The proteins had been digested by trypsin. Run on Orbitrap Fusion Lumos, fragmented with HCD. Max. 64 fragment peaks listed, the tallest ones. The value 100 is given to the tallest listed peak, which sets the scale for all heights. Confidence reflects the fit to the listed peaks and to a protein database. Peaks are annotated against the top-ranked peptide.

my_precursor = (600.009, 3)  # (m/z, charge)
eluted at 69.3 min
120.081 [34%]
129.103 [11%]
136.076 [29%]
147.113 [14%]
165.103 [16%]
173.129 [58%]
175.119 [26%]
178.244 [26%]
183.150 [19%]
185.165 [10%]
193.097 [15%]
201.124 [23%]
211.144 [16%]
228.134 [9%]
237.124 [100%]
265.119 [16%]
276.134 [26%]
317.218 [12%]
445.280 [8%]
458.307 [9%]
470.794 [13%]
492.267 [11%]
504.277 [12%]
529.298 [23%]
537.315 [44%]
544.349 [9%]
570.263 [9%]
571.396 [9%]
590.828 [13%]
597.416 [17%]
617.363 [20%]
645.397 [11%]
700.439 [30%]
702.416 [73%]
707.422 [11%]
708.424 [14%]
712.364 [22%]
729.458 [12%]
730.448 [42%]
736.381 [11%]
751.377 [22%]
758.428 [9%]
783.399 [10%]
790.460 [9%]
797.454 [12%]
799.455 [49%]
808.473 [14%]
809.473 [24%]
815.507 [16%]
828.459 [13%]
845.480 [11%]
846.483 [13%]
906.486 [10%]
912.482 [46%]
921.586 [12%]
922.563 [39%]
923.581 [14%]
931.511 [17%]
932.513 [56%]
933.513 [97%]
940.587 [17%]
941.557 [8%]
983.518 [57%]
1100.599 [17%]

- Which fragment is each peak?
  129.103 y1-H2O+, 147.113 y1+, 173.129 a2+, 201.124 b2+, 317.218 y3+, 445.280 y4+, 492.267 b9++, 537.315 b5-H2O+, 544.349 y5+, 645.397 y6+, 702.416 y7+, 797.454 b7+, 799.455 y15++, 815.507 y8+, 912.482 b8+, 983.518 b9+

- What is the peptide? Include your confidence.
  TVTRPLEDALGTVQGIK 99%
Looks chimeric with: VGDEVEIIGLR, charge 2, m/z 600.34; its peaks: 175.119 y1+, 458.307 y4+, 571.396 y5+, 700.439 y6+, 1100.599 y10+